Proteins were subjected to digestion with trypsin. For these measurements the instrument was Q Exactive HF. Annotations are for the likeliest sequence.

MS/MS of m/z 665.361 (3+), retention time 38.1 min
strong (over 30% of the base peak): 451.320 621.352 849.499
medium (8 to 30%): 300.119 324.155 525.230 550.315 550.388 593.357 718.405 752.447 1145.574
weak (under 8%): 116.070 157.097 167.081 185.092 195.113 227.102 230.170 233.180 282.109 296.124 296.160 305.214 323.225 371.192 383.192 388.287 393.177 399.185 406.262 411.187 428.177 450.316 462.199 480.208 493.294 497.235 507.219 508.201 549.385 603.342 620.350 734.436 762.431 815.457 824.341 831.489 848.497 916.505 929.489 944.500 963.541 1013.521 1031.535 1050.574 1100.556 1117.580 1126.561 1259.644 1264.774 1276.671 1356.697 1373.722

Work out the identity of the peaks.
y1 +K[TMTpro] 451.320, y2 +V 550.388, y4 +SD 752.447, y5 +P 849.499, y6 +N 963.541, y7 +S 1050.574, y9 +PE 1276.671, y10 +P 1373.722, b1 +[TMTpro]-T 406.262, b2 +S 493.294, b3 +G 550.315, b4 +A 621.352, b5 +P 718.405, b6 +P 815.457, b7 +E 944.500, b8 +S 1031.535, b9 +N 1145.574, y4-18 734.436, y5-18 831.489, y9-17 1259.644, y10-17 1356.697, b4-18 603.342, b8-18 1013.521, a4 593.357, a7 916.505, a9 1117.580, int PS-28 157.097, int PS-18 167.081, int PS 185.092, int PP 195.113, int PE 227.102, int PSD-18 282.109, int PSD 300.119, int PPE 324.155, int PSDV 399.185, int PPES 411.187, int PESN 428.177, int PPESN 525.230, intact tag 305.214

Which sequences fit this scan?
[TMTpro]-TSGAPPESNPSDVK[TMTpro]
How sure: 0.99

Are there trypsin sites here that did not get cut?
No missed sites.

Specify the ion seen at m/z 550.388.
At m/z 550.388 the ion is y2, which denotes the last 2 residues (VK), charge 1+.

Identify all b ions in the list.
b1, b2, b3, b4, b5, b6, b7, b8 and b9.